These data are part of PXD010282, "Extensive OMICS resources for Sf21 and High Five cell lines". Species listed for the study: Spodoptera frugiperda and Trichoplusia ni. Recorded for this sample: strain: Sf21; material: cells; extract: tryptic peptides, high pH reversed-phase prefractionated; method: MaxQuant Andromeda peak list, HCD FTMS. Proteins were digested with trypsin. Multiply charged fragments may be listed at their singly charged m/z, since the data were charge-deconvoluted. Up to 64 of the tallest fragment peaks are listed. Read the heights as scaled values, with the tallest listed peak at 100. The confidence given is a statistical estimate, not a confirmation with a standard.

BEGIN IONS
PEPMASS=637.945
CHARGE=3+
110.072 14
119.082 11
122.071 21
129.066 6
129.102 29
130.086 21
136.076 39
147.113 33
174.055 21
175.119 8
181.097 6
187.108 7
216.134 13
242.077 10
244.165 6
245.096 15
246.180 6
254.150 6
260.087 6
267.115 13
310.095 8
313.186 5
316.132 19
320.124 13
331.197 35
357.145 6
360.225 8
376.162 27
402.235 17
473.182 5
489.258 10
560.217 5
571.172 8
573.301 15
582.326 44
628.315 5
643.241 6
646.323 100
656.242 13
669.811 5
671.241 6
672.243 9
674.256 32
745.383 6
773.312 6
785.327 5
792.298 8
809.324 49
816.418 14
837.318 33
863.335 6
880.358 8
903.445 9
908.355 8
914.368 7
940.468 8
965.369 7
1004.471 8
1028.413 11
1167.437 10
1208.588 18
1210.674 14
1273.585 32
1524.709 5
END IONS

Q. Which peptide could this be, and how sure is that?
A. TM(+15.99)SHSNYAGSDVPM(+15.99)APSK 99%

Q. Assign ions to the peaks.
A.
ion	m/z
immonium H	110.07
AG internal	129.07
y(1)-H2O	129.10
y(1)-NH3	130.09
immonium Y	136.08
y(1)	147.11
y(2)-H2O	216.13
GSD-H2O internal	242.08
PM(+15.99) internal	245.10
GSD internal	260.09
y(3)-H2O	313.19
PM(+15.99)A internal	316.13
y(3)	331.20
y(4)	402.24
b(4)	473.18
b(5)	560.22
y(6)-CH4SO	582.33
y(6)-H2O	628.32
y(6)	646.32
b(6)-H2O	656.24
b(6)	674.26
a(7)	809.32
b(7)	837.32
a(8)	880.36
b(8)	908.36
y(10)-CH4SO	940.47
b(9)	965.37
y(10)	1004.47
b(11)	1167.44

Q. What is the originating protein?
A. Armadillo segment polarity protein (SFRICE_013702, A0A2H1WLR9, Spodoptera frugiperda), residues 12 to 29 (not unique: other genes encoding it, 2).

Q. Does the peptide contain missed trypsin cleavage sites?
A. It has none.